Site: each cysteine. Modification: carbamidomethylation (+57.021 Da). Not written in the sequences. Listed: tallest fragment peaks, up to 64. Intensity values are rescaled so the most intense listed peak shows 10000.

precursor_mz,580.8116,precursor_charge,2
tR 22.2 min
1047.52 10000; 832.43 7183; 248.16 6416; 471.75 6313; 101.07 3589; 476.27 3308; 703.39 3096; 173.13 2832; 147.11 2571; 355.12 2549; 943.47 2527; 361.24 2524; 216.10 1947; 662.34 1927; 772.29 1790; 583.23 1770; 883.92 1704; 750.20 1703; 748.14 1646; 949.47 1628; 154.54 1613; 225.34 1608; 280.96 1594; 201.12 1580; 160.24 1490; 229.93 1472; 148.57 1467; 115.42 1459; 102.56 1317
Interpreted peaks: 147.11 y1 | 248.16 y2 | 361.24 y3 | 476.27 y4 | 703.39 y6 | 832.43 y7 | 1047.52 y9 | 201.12 b2 | 943.47 y8-NH3 | 471.75 y8-H2O(2+) | 173.13 a2 | 216.10 SQ internal | 101.07 Q immonium
Matches:
1) LSQENLDLTK, 0.99
Modified residues: none
Mass error: +0.2 ppm
Bonds covered: 8 of 9
Species: Periplaneta americana
Precursor neutral mass: 1159.609 Da

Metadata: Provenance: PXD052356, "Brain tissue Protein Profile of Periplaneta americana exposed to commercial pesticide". Species: Periplaneta americana. Experimental condition: material: brain tissue; treatment: commercial pesticide (Laxman Rekha). Digestion: trypsin. For these measurements the instrument was Q Exactive and fragmentation was done by HCD.